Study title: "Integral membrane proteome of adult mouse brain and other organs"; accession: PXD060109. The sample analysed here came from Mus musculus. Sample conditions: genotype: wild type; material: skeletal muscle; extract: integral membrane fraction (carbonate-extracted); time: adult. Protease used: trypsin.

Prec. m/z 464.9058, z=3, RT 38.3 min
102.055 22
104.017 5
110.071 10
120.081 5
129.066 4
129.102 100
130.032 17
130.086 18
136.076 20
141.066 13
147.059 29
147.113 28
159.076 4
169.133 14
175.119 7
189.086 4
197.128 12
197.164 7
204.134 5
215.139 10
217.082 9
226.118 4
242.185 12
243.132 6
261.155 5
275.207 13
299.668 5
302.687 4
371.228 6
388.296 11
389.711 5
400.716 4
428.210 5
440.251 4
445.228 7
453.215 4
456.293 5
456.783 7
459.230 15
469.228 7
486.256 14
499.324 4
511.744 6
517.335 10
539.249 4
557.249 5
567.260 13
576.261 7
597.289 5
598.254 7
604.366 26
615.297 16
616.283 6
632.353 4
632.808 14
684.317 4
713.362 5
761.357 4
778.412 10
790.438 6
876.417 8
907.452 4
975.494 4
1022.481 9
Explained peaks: y1+ +K = 147.113; y2+ +K = 275.207; y3+ +L = 388.296; y4+ +E = 517.335; y6+ +C[Carbamidomethyl]T = 778.412; y6++ = 389.711; y7+ +E = 907.452; y8+ +D = 1022.481; y8++ = 511.744; y9++ +E = 576.261; y10++ +L = 632.808; b2+ +KL = 242.185; b3+ +E = 371.228; b4+ +D = 486.256; b5+ +E = 615.297; y1-H2O+ = 129.102; y1-NH3+ = 130.086; y4-H2O+ = 499.324; y7-H2O++ = 445.228; y9-H2O++ = 567.260; b4-NH3+ = 469.228; b5-H2O+ = 597.289; p-NH3+++ = 459.230; imm. E = 102.055
Peptide candidates:
1. KLEDEC[Carbamidomethyl]TELKK	99%
Formula: C58H101N15O22S
Calculated monoisotopic mass: 1391.6966 Da
Error: -0.8 ppm
Matched intensity: 53%
Backbone bonds with an ion: 9 of 10
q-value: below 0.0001
From protein: Myosin-7B (Myh7b, A2AQP0)
Location: 949-959
Taxon: Mus musculus
Measured neutral mass: 1391.696 Da
Stretches of unproven order: C6-T7